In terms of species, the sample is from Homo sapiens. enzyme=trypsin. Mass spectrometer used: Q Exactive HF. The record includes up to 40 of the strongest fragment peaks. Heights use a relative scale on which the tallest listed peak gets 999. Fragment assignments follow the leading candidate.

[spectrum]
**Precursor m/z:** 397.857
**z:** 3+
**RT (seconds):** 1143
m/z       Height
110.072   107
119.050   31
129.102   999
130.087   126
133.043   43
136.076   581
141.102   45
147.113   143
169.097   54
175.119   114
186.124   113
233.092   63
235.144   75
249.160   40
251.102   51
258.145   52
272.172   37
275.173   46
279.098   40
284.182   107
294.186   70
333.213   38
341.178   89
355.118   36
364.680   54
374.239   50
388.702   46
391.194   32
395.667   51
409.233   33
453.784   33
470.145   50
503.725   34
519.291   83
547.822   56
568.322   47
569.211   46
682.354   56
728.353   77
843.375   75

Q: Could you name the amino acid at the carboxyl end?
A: It is lysine (K).

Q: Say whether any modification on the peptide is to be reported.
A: Yes, list carbamidomethylation on C5.

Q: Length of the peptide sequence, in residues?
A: Number of residues: 10.

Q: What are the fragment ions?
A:
110.072  H immonium
129.102  y(1)-H2O
130.087  y(1)-NH3
133.043  C(cam) immonium
136.076  Y immonium
147.113  y(1)
169.097  b(2)-NH3
186.124  b(2)
258.145  y(2)-NH3
275.173  y(2)
355.118  internal-C(+57.02)GH
364.680  y(6)++
374.239  y(3)
470.145  internal-DC(+57.02)GH
503.725  y(8)++
568.322  y(5)
728.353  y(6)
843.375  y(7)

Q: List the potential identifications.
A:
1) GKYDC(+57.02)GHVQK [secure]

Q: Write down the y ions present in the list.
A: y1, y2, y3, y5, y6, y7 and y8.

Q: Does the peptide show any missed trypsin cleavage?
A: 1 (after K2).